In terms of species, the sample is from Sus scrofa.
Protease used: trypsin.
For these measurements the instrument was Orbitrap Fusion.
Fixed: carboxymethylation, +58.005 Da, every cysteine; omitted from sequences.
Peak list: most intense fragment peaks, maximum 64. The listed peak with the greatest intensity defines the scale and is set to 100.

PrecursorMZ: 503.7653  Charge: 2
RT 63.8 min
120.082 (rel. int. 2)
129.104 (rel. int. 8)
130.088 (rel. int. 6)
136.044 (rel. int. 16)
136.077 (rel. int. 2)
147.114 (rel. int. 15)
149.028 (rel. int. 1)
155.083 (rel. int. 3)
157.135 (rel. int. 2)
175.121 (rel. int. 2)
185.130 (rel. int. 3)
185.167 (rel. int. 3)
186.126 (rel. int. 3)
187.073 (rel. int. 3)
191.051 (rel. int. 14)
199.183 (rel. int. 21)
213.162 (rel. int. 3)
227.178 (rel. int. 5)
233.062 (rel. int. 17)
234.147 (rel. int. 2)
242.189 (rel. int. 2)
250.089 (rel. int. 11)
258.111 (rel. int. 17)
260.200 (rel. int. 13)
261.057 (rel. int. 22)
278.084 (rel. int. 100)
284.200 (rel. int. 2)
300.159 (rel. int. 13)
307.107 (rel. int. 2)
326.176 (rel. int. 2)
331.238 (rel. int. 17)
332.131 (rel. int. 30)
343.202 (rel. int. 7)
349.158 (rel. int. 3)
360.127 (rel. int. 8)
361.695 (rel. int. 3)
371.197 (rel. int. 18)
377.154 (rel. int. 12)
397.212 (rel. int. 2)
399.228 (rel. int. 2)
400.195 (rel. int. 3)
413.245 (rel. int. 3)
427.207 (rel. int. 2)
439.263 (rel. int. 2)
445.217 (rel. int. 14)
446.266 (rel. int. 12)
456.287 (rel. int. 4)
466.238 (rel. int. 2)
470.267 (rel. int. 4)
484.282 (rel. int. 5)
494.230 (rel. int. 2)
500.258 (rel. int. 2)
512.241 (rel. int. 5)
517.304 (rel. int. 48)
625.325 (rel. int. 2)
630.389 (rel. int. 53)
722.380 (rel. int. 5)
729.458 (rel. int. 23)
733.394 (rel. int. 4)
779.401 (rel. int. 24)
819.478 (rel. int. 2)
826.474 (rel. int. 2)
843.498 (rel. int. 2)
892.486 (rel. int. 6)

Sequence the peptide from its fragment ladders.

The 2+ precursor ion, m/z 503.7653, has neutral mass 1005.516 Da.

y series read C-terminus first; origin at water plus a proton (19.018):
y1 147.114: +128.096 = K
y2 260.200: +113.086 = L/I
y3 331.238: +71.038 = A
y4 446.266: +115.028 = D
y5 517.304: +71.038 = A
y6 630.389: +113.085 = L/I
y7 729.458: +99.069 = V
y8 843.498: +114.040 = N
Between the last y ion and the whole peptide (MH+): 163.03 = M(+31.99)

Reading from the N-terminal end, the b series starts at a proton (1.007):
b(n) 278.084: +277.077 = unidentified residues
b(n) 377.154: +99.070 = V

The matched peptide is M(diox)NVLADALK, calculated mass 1005.516 Da. Telling L from I takes more than these masses.

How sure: 0.90
Fragment ions: {"147.114": "y1", "260.200": "y2", "331.238": "y3", "446.266": "y4", "517.304": "y5", "630.389": "y6", "729.458": "y7", "843.498": "y8", "278.084": "b2", "377.154": "b3", "129.104": "y1-H2O", "130.088": "y1-NH3", "242.189": "y2-H2O", "826.474": "y8-NH3", "413.245": "y8-H2O 2+", "261.057": "b2-NH3", "360.127": "b3-NH3", "136.044": "a1", "250.089": "a2", "349.158": "a3", "157.135": "int LA-CO", "185.130": "int LA", "185.167": "int VL-CO", "187.073": "int AD", "213.162": "int VL", "258.111": "int ADA", "284.200": "int VLA", "300.159": "int LAD", "371.197": "int LADA", "399.228": "int VLAD"}